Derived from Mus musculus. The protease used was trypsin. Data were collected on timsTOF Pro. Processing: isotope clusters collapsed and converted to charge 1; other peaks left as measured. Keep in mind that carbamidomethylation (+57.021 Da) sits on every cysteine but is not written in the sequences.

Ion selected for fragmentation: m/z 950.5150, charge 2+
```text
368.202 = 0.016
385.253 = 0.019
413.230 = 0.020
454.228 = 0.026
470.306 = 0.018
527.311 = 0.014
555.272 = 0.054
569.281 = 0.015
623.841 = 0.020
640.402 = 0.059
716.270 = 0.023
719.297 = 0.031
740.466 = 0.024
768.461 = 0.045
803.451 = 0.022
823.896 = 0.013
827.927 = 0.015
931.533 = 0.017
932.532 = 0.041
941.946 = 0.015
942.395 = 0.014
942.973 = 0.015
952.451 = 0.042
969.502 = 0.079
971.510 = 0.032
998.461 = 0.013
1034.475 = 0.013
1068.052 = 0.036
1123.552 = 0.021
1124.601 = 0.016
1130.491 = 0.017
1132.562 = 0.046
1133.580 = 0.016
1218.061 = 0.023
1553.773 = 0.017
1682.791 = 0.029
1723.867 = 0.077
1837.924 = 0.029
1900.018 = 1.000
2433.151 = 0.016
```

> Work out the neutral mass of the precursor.
Neutral mass = 2 × (m/z − 1.00728) = 1899.015 Da.

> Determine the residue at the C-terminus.
Residue: lysine (K).

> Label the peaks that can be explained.
- 454.228: y4
- 527.311: b5
- 555.272: y5
- 623.841: b11^2
- 640.402: b6
- 740.466: a7
- 768.461: b7
- 827.927: y15-18^2
- 931.533: b8
- 969.502: y9
- 1132.562: y10
- 1900.018: p

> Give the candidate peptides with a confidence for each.
KVLEGLQYPFAVTSYGK (confidence 99%)